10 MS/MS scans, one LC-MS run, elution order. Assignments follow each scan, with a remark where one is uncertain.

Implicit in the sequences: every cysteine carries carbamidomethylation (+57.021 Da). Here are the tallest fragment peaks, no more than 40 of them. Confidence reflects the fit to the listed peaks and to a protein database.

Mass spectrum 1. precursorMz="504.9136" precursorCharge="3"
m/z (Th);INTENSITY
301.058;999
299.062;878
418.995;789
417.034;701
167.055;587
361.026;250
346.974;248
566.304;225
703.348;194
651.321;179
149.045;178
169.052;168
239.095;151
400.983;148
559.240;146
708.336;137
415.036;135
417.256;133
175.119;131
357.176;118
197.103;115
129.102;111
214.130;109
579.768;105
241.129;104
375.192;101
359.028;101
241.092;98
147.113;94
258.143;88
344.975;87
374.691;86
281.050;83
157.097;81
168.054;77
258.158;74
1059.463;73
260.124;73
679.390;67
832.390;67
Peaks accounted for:
m/z 175.119: y1 +R
m/z 559.240: y4 +SCH
m/z 1059.463: y7 +EEK(+114.04)
m/z 579.768: y8++ +V
m/z 708.336: y11++ +SGI
m/z 157.097: a2
Possible peptides:
- PSGIVEEK(+114.04)SCHR: medium

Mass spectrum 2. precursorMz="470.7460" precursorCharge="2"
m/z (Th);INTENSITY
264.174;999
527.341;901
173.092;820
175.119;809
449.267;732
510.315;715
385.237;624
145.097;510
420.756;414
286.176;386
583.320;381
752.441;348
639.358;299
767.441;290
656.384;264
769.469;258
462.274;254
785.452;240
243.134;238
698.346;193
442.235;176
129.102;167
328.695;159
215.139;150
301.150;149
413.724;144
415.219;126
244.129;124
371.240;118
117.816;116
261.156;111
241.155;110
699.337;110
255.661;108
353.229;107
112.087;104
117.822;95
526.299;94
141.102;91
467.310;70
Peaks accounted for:
m/z 261.156: y3 +GGK
m/z 526.299: y6 +PPA
m/z 583.320: y7 +G
m/z 698.346: y8 +D
m/z 129.102: y1-H2O
m/z 244.129: y3-NH3
Possible peptides:
- K(+114.04)DGPPAGGK: fairly high
Intensity explained: 9%; Specificity: one end was not made by the enzyme

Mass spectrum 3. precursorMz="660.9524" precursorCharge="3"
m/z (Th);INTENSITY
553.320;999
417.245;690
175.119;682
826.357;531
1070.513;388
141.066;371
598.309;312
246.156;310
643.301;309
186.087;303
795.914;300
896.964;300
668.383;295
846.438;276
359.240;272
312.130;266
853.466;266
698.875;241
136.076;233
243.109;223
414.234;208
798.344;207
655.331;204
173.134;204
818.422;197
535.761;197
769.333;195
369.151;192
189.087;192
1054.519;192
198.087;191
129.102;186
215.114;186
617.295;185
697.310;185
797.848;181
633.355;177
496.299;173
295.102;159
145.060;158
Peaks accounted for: no ion series assigned
Possible peptides: no peptide assigned

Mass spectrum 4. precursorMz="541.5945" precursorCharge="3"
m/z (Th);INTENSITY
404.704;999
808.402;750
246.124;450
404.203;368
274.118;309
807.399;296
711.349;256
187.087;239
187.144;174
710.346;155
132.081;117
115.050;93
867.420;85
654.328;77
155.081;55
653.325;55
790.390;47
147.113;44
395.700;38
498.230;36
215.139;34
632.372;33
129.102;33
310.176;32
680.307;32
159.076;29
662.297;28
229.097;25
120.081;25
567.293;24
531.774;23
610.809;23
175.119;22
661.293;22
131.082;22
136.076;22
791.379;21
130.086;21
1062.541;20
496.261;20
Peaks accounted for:
m/z 175.119: y1 +R
m/z 632.372: y5
m/z 1062.541: y9
m/z 531.774: y9++
m/z 567.293: y10++ +A
m/z 610.809: y11++ +S
m/z 159.076: b2 +TG
m/z 131.082: a2
Possible peptides:
- TGNESASDDLSEIKR isolated at M+1: fairly high
Intensity explained: 4%

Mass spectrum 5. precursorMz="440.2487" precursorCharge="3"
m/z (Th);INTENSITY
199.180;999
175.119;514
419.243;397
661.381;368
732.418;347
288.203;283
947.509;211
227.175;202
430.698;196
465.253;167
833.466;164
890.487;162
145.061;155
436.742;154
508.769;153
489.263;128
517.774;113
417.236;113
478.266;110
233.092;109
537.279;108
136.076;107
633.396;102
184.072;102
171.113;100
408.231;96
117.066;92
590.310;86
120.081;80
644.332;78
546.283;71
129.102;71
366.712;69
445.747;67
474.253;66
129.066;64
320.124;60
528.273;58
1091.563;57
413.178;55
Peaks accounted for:
m/z 175.119: y1 +R
m/z 288.203: y2 +I
m/z 419.243: y3 +M
m/z 661.381: y4 +K(+114.04)
m/z 732.418: y5 +A
m/z 366.712: y5++
m/z 833.466: y6 +T
m/z 417.236: y6++
m/z 890.487: y7 +G
m/z 445.747: y7++
m/z 947.509: y8 +G
m/z 474.253: y8++
m/z 517.774: y9++ +S
m/z 1091.563: y10 +G
m/z 546.283: y10++
m/z 227.175: b2 +LL
m/z 408.231: y6-H2O++
m/z 436.742: y7-H2O++
m/z 465.253: y8-H2O++
m/z 508.769: y9-H2O++
m/z 537.279: y10-H2O++
m/z 199.180: a2
m/z 117.066: internal GS-CO
m/z 145.061: internal GS
m/z 171.113: internal LG
Possible peptides:
- LLGSGGTAK(+114.04)MIR isolated at M+1: high
Intensity explained: 79%

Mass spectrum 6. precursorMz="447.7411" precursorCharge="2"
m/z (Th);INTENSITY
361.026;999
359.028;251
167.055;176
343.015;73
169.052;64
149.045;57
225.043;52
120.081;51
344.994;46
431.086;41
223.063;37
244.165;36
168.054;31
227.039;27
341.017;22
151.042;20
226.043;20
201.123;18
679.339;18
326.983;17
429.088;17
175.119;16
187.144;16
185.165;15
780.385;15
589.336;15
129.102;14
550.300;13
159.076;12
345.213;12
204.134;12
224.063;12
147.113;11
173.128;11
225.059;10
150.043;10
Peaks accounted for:
m/z 147.113: y1 +K
m/z 244.165: y2 +P
m/z 345.213: y3 +T
m/z 589.336: y5 +ML
m/z 159.076: b2 +TG
m/z 129.102: y1-H2O
m/z 120.081: imm F
Possible peptides:
- TGFMLTPK: fairly high
Intensity explained: 7%; Specificity: one end was not made by the enzyme

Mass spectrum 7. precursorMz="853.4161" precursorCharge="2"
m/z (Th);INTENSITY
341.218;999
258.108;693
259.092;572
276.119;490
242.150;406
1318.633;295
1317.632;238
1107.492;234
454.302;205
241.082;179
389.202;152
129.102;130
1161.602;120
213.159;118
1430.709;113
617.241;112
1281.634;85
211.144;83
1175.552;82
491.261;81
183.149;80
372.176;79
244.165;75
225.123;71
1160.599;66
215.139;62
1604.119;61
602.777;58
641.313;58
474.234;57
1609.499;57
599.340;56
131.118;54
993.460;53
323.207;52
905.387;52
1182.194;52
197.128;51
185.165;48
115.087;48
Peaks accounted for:
m/z 276.119: y2 +QE
m/z 389.202: y3 +I
m/z 599.340: y5 +PI
m/z 491.261: b4
m/z 1107.492: b10
m/z 602.777: b11++ +P
m/z 1317.632: b12 +I
m/z 1430.709: b13 +I
m/z 258.108: y2-H2O
m/z 259.092: y2-NH3
m/z 372.176: y3-NH3
m/z 474.234: b4-NH3
m/z 183.149: internal PI-CO
m/z 211.144: internal PI
m/z 242.150: internal IQ
m/z 617.241: internal PTTSDD
m/z 1318.633: b12 isotope
Possible peptides:
- TKFNPTTSDDPIIQE: fairly high
Intensity explained: 58%; Specificity: one end was not made by the enzyme

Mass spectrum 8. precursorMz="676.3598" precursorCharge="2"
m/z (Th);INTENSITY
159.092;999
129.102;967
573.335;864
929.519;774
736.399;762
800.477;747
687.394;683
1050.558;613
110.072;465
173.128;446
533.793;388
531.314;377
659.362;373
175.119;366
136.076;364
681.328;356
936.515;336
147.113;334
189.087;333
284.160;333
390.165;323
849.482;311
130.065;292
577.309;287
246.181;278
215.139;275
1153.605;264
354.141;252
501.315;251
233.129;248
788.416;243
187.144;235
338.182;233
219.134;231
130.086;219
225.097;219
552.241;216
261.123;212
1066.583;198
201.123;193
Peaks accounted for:
m/z 175.119: y1 +R
m/z 501.315: y5
m/z 687.394: y6 +W
m/z 800.477: y7 +I
m/z 929.519: y8 +E
m/z 1066.583: y9 +H
m/z 533.793: y9++
m/z 1153.605: y10 +S
m/z 577.309: y10++
m/z 552.241: b5
m/z 354.141: internal SHE
m/z 110.072: imm H
m/z 159.092: imm W
Possible peptides:
- PTSHEIWIAAAR: high
Intensity explained: 37%; Specificity: one end was not made by the enzyme

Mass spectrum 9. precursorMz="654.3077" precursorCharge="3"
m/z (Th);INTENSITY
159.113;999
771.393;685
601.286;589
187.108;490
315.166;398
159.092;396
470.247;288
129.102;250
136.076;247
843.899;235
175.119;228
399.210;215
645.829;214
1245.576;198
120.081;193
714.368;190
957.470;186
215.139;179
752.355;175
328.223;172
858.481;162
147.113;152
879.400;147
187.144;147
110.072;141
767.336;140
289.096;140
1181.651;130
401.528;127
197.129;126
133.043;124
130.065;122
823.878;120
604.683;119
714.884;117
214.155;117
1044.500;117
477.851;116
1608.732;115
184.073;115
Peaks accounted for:
m/z 175.119: y1 +R
m/z 399.210: y3 +SH
m/z 470.247: y4 +A
m/z 601.286: y5 +M
m/z 714.368: y6 +I
m/z 771.393: y7 +G
m/z 957.470: y8 +W
m/z 1044.500: y9 +S
m/z 1245.576: y11 +SN
m/z 767.336: y13++ +CQ
m/z 823.878: y14++ +L
m/z 187.108: b2 +SV
m/z 315.166: b3 +Q
m/z 879.400: y15-NH3++
m/z 159.113: a2
m/z 289.096: internal CQ
m/z 110.072: imm H
m/z 133.043: imm C(cam)
m/z 159.092: imm W
Possible peptides:
- SVQLCQSNSWGIMASHR: high
Intensity explained: 63%; Specificity: one end was not made by the enzyme

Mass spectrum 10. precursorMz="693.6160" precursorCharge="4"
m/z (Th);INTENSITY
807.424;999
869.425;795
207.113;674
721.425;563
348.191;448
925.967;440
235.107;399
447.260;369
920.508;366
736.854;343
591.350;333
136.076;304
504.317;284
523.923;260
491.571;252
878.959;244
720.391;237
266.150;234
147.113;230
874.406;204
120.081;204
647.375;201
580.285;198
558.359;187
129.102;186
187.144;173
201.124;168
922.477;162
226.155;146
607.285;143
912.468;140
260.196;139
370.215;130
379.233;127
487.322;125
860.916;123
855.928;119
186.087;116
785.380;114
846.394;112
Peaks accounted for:
m/z 147.113: y1 +K
m/z 260.196: y2 +L
m/z 504.317: y4 +PF
m/z 591.350: y5 +S
m/z 720.391: y6 +E
m/z 807.424: y7 +S
m/z 920.508: y8 +L
m/z 736.854: b14++
m/z 491.571: b14+++
m/z 785.380: b15++ +P
m/z 523.923: b15+++
m/z 869.425: b17++ +PA
m/z 925.967: b18++ +L
m/z 129.102: y1-H2O
m/z 860.916: b17-NH3++
m/z 201.124: internal LS
m/z 226.155: internal PK
m/z 266.150: internal APP
m/z 379.233: internal PPAL
m/z 120.081: imm F
Possible peptides:
- WAGHSSTPKPHSQAPPALLSESPFLK isolated at M+1: fairly high
Intensity explained: 54%

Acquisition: The material is from Phaffia rhodozyma. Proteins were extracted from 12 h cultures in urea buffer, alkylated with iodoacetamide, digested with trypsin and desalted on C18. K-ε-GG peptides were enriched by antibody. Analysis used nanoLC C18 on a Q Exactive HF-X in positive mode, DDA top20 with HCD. Digestion of the proteins employed trypsin. Run on Q Exactive HF-X, fragmented with HCD.